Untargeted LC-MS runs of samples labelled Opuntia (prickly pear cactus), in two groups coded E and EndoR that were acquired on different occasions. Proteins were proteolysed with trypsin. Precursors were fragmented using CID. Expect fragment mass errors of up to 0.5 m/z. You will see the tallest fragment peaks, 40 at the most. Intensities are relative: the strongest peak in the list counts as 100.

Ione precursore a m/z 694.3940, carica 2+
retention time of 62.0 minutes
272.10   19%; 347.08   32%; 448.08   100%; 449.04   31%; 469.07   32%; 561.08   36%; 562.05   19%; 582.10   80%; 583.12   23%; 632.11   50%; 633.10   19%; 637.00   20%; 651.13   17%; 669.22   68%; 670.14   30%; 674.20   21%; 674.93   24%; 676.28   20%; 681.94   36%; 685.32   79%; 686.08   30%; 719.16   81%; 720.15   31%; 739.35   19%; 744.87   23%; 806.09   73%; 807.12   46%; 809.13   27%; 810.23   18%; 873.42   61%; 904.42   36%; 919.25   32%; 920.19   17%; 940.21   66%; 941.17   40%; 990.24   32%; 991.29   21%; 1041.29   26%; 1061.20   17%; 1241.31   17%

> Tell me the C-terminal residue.
Residue: lysine (K).

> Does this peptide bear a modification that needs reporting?
No modifications to list.

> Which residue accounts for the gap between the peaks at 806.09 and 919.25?
The residue mass of leucine or isoleucine (L/I) is 113.08, which matches the gap of 113.16.

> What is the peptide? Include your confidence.
AAALAALSSALTAEK
P(correct): 99%

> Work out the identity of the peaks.
347.08 -> y3+ | 448.08 -> y4+ | 561.08 -> y5+ | 632.11 -> y6+ | 719.16 -> y7+ | 806.09 -> y8+ | 919.25 -> y9+ | 990.24 -> y10+ | 1061.20 -> y11+ | 469.07 -> b6+ | 582.10 -> b7+ | 669.22 -> b8+ | 940.21 -> b11+ | 1041.29 -> b12+ | 1241.31 -> b14+ | 651.13 -> b8-H2O+ | 809.13 -> b10-H2O+ | 685.32 -> parent-H2O++ | 449.04 -> y4+ M+1 | 583.12 -> b7+ M+1 | 633.10 -> y6+ M+1 | 670.14 -> b8+ M+1 | 720.15 -> y7+ M+1 | 807.12 -> y8+ M+1 | 810.23 -> b10-H2O+ M+1 | 920.19 -> y9+ M+1 | 941.17 -> b11+ M+1 | 991.29 -> y10+ M+1

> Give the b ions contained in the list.
b6, b7, b8, b11, b12 and b14.

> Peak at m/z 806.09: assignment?
m/z 806.09: y8+, the last 8 residues (SSALTAEK), charge 1+.

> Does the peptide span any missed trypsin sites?
It has none.